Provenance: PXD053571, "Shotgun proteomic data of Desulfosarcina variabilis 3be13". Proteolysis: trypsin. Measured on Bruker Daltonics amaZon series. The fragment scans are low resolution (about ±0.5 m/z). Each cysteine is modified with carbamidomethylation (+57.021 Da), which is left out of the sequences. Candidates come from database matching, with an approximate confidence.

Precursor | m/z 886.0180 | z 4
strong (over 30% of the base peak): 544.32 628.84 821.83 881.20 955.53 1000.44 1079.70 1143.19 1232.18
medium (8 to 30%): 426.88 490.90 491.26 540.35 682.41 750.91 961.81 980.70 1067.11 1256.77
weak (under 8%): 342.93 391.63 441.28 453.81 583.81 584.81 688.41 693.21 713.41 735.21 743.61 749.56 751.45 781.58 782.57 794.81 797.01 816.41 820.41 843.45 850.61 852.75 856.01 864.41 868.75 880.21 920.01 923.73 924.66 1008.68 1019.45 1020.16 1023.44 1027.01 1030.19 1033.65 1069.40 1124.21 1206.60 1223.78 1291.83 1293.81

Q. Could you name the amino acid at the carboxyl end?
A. Arginine [R].

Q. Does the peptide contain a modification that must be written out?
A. None.

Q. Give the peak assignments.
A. 955.53 is y(17)^2+, 1079.70 is b(11), 821.83 is y(22)^3+, 628.84 is y(12)^2+, 1143.19 is b(21)^2+, 544.32 is y(5), 1067.11 is y(30)^3+, 980.70 is b(10), 1256.77 is y(12), 540.35 is b(11)^2+, 682.41 is b(6), 490.90 is b(10)^2+, 750.91 is y(20)^3+, 426.88 is b(8)^2+, 961.81 is b(27)^3+, 781.58 is b(7), 852.75 is b(8), 923.73 is b(9), 1069.40 is y(19)^2+, 1291.83 is b(13)

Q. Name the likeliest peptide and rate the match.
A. RADILIVAAGVPDLVKPEWIKPGACVIDVGVNR
Posterior probability: 0.99